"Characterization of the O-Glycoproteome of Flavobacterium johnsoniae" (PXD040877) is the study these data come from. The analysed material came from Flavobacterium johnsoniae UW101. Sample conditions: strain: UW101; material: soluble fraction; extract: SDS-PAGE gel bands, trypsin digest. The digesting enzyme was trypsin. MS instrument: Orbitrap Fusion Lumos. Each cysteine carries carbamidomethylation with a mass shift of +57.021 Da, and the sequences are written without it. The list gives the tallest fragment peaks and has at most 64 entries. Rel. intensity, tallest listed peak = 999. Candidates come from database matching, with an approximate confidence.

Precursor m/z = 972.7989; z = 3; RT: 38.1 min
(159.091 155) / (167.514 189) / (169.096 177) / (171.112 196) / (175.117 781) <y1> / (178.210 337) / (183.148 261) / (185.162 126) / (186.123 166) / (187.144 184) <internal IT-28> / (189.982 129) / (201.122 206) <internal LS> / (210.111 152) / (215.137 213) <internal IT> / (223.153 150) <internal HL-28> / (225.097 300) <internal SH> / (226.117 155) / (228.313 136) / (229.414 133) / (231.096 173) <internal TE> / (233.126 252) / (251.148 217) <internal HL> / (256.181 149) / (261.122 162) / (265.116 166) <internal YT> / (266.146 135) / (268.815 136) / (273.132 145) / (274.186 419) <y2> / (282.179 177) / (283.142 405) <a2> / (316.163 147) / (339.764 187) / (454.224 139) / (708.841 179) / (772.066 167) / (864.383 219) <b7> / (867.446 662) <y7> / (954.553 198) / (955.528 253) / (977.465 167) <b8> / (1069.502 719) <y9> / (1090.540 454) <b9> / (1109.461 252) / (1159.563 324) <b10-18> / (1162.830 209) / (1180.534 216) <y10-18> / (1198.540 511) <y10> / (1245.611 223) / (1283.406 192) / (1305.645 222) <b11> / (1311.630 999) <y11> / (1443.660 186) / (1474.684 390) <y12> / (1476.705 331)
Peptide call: FYTSHLDLLSQHYLESDYSITEVR, probability 0.90
Calculated mass: 2915.3978 Da
Precursor error: -7.8 ppm
Cleavages seen: 11 of 23
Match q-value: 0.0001
Observed mass: 2915.375 Da